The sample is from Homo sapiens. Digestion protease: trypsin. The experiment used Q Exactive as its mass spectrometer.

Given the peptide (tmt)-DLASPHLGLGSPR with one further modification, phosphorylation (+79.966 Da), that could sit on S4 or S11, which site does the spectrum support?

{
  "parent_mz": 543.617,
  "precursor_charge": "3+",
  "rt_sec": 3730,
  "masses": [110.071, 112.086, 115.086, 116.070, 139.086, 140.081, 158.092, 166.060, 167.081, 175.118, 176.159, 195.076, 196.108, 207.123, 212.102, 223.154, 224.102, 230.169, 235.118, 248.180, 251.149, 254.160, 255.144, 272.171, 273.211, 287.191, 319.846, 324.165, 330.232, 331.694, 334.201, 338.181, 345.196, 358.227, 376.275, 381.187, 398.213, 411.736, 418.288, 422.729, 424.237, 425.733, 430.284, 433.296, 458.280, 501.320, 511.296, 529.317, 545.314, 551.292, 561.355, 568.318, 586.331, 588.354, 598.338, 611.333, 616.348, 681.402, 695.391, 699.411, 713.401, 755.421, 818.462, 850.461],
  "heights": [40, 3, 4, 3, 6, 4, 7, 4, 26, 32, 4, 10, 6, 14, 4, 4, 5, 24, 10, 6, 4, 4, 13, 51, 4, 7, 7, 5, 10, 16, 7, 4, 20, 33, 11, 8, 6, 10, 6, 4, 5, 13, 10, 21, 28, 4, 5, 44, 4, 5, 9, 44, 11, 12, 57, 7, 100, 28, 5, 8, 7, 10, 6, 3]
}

The location is S11: (tmt)-DLASPHLGLGS(ph)PR. Placement on S11 fits b6^2+ at 425.733, b4 at 616.348 and b5 at 713.401; placement on S4 does not.

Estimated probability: 0.99
Fragment assignments: 110.071 [immonium H], 112.086 [immonium R-17], 158.092 [y1-17], 175.118 [y1], 207.123 [int. PH-28], 223.154 [int. HL-28], 230.169 [intact tag], 235.118 [int. PH], 251.149 [int. HL], 254.160 [y2-18], 255.144 [y2-17], 272.171 [y2], 345.196 [b1], 381.187 [y7-18^2+], 398.213 [y4-98], 425.733 [b6^2+], 430.284 [a2], 458.280 [b2], 501.320 [a3], 511.296 [y5-98], 529.317 [b3], 568.318 [y6-98], 588.354 [a4], 598.338 [b4-18], 616.348 [b4], 681.402 [y7-98], 695.391 [b5-18], 713.401 [b5], 818.462 [y8-98], 850.461 [b6]